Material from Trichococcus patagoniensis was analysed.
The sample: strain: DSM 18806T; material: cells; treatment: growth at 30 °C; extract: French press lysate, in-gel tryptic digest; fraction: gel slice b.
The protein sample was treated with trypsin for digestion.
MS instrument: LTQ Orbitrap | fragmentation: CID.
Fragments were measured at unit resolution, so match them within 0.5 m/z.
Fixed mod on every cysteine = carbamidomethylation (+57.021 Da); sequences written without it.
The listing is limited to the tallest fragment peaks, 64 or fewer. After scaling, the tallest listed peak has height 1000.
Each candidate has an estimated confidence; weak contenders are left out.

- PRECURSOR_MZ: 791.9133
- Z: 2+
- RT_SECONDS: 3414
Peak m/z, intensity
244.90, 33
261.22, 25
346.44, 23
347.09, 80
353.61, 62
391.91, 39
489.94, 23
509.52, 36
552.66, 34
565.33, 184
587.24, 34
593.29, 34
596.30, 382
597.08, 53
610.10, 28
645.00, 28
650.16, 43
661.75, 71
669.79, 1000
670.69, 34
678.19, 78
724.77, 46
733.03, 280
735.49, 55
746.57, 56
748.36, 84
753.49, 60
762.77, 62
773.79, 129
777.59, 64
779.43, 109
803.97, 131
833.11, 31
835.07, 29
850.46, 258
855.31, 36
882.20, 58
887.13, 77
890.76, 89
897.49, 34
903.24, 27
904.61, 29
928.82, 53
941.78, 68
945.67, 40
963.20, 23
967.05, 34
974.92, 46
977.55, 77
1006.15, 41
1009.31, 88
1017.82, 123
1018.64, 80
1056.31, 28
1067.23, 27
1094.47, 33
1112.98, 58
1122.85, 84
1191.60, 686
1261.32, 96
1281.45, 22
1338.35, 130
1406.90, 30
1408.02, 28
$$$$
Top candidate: IMFPMIATLNEFR
Est. probability: 0.99
Monoisotopic mass: 1581.8047 Da; Mass error: +4.6 ppm; Explained intensity: 56%; Bonds covered: 9 of 12
Fragment assignments: {"565.33": "y4", "678.19": "y5", "779.43": "y6", "850.46": "y7", "1094.47": "y9", "1191.60": "y10", "596.30": "y10++", "1338.35": "y11", "669.79": "y11++", "735.49": "y12++", "244.90": "b2", "733.03": "b6", "1261.32": "b11"}